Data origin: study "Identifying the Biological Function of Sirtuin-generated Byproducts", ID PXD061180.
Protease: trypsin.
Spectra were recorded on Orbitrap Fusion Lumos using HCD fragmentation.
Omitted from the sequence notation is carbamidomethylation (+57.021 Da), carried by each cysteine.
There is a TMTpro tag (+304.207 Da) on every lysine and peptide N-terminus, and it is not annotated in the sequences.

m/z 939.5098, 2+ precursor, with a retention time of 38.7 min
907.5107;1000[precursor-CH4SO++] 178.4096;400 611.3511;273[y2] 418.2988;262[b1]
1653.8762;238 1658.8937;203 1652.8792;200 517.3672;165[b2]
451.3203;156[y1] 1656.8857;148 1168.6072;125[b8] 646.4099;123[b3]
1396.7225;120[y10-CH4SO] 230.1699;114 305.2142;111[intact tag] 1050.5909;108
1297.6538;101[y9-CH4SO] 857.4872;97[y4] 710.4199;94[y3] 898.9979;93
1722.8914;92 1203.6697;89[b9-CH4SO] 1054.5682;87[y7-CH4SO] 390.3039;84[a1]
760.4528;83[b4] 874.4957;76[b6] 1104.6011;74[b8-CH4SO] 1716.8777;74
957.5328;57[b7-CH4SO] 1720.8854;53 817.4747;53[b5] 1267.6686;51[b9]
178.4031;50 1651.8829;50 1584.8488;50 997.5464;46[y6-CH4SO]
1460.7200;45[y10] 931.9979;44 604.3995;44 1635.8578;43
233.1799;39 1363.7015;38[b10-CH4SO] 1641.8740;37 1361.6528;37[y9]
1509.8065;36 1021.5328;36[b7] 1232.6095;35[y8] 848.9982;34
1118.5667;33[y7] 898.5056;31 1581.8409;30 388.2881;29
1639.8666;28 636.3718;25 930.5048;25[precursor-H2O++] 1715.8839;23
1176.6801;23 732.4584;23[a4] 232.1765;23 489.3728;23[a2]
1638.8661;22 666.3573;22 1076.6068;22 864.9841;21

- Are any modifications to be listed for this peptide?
  Yes. On the peptide: oxidation on M7.

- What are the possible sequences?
  LVENGGM(ox)FVCK
Match confidence: very high, 99%

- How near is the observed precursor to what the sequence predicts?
  The m/z should be 939.5091 in theory, so the error is +0.8 ppm.

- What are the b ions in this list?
  b1, b2, b3, b4, b5, b6, b7, b8 and b9.

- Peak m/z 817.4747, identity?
  At m/z 817.4747: b5, corresponding to the first 5 residues (LVENG), charge 1+.